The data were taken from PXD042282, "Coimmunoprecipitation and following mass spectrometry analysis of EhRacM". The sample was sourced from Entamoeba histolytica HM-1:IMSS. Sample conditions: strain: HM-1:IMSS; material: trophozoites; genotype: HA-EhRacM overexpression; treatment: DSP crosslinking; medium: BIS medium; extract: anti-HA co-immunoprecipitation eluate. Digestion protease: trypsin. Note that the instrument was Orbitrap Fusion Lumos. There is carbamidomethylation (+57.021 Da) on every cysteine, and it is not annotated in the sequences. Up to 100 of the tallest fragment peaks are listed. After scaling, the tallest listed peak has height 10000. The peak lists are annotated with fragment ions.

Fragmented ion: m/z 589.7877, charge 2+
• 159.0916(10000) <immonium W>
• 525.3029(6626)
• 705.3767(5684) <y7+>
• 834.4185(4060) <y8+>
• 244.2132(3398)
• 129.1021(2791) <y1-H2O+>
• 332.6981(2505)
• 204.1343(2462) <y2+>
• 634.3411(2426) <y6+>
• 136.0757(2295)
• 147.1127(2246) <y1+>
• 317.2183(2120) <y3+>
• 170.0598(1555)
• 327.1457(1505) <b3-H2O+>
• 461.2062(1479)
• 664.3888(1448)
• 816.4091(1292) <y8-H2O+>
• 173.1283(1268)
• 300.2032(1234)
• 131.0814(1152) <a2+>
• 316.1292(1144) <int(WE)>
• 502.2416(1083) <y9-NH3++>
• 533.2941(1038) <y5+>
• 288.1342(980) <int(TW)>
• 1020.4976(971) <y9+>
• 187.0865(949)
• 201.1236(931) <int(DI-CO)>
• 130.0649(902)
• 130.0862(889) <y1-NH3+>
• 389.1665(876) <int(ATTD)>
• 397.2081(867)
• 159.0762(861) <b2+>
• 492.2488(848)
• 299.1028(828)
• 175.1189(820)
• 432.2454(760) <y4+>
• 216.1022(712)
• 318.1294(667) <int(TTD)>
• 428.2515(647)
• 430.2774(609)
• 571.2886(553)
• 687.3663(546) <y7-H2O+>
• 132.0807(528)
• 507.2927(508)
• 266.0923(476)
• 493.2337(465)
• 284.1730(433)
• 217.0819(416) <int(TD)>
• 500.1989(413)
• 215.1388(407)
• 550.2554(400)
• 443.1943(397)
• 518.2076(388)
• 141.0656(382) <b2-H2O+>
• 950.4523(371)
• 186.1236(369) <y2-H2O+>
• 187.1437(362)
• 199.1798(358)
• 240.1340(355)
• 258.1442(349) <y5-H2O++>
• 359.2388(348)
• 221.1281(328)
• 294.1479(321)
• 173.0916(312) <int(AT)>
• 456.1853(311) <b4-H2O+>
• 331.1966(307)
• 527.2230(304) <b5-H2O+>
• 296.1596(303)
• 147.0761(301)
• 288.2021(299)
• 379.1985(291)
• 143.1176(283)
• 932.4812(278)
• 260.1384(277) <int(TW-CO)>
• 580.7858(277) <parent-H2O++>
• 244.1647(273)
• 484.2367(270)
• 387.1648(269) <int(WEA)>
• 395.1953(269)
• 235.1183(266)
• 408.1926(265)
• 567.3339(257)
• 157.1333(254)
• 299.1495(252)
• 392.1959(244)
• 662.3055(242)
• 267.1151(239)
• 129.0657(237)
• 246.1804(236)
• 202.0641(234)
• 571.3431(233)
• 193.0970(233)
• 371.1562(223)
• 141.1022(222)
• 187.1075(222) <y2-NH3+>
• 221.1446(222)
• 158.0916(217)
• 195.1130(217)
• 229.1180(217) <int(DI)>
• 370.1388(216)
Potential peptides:
- GTWEATTDIGK (0.99)
Elemental formula: C51H79N13O19
Calculated monoisotopic mass: 1177.5615 Da
Precursor mass error: -0.6 ppm
Matched intensity: 53%
Bond coverage: 9 of 10
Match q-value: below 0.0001
Source protein: 20 kDa antigen (EHI_057670, C4M6Z9)
Residues whose order the peaks leave open: G1-T2